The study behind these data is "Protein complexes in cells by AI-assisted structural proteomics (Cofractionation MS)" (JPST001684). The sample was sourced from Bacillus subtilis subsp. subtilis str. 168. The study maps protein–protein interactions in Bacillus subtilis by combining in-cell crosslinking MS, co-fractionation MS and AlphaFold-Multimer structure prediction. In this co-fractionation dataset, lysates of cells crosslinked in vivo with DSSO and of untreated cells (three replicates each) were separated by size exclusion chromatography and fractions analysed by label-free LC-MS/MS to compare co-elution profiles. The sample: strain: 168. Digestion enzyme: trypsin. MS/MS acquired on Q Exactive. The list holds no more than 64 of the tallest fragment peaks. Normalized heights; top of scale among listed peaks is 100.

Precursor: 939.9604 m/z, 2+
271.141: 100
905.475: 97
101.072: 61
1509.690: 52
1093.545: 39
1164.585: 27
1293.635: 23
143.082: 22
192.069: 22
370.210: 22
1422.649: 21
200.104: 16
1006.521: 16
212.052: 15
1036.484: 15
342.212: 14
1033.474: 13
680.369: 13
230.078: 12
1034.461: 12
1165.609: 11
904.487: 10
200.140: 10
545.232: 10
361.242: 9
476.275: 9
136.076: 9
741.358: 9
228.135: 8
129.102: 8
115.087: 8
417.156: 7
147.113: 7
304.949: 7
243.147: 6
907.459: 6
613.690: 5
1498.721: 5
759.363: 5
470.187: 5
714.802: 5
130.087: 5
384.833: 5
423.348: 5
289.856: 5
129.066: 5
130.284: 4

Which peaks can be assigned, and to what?
y(1) (147.113); y(3) (361.242); y(4) (476.275); y(6) (680.369); y(8) (905.475); y(9) (1006.521); y(10) (1093.545); y(11) (1164.585); y(12) (1293.635); y(13) (1422.649); y(14) (1509.690); b(2) (143.082); b(3) (271.141); b(4) (370.210); y(1)-H2O (129.102); y(1)-NH3 (130.087); a(2) (115.087); a(3) (243.147); a(4) (342.212); int(AQ) (200.104); int(QV-CO) (200.140); int(QV) (228.135); imm(Q) (101.072)

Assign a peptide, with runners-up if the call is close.
AAQVSEEASTPQGFN[+0.9840]TLK - very strong, 98%